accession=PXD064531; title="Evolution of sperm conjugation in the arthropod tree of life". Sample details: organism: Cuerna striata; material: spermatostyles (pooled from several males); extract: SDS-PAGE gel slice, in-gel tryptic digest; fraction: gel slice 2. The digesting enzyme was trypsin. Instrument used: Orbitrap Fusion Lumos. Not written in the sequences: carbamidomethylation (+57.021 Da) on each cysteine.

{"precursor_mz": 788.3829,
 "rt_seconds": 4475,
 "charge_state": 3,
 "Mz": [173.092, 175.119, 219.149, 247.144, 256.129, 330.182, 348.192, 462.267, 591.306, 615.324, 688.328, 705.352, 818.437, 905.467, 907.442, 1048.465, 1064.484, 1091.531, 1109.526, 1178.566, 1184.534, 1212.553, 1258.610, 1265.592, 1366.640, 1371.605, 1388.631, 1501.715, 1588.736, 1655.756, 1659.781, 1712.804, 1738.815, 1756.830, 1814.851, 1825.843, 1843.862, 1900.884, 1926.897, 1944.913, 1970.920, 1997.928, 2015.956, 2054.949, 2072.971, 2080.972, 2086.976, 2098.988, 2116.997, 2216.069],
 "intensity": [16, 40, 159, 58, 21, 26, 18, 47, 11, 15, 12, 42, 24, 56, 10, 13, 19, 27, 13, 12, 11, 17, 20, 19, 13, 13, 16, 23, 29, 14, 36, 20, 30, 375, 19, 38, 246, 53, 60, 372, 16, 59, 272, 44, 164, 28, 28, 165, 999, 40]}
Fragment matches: none made
Match: no reliable match
Neutral mass: 2362.127 Da